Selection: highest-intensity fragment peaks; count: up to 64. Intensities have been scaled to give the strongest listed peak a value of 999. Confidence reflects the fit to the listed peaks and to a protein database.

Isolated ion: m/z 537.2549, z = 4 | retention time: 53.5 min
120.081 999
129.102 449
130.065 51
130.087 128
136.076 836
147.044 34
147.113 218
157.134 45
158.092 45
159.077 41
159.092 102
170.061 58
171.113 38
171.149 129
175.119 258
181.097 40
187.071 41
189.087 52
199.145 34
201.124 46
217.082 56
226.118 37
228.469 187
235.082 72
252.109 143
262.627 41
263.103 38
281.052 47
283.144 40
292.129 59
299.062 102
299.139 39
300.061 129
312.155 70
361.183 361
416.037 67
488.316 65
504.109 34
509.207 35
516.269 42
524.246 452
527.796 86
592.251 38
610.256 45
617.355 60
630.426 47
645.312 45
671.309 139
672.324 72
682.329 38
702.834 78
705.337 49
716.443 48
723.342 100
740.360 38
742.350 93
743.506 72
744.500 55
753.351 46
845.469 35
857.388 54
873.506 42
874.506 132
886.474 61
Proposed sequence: NHQETLKYQFDAFYGER
Confidence: 0.99
PTMs: none | Formula: C97H136N26O30 | Calculated monoisotopic mass: 2144.9916 Da | Precursor mass error: -0.5 ppm | Backbone bonds with an ion: 10 of 16 | From protein: Kinesin-like protein KIF22 (KIF22, Q14807) | Position in protein: 81-97 | Order not fixed by the main ion series: N1-H2, Q3-E4, K7-F10, G15-E16
Labelled peaks: 120.081 is immonium F; 136.076 is immonium Y; 158.092 is y1-NH3; 159.077 is DA-CO internal; 175.119 is y1; 181.097 is y3^2+; 187.071 is DA internal; 235.082 is b2-NH3; 252.109 is b2; 262.627 is y4^2+; 263.103 is FD internal; 292.129 is YQ internal; 361.183 is y3; 509.207 is b4; 524.246 is y4; 592.251 is b5-H2O; 610.256 is b5; 645.312 is b10^2+; 671.309 is y5; 702.834 is b11^2+; 705.337 is b6-H2O; 723.342 is b6; 742.350 is y6; 857.388 is y7

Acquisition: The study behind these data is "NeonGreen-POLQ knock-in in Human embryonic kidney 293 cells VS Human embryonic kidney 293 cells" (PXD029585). Source organism: Homo sapiens. Experimental condition: strain: HEK-293T; material: nuclear extract; extract: mNeonGreen-Trap immunoprecipitation. enzyme=trypsin. These are HCD spectra acquired on Orbitrap Exploris 480.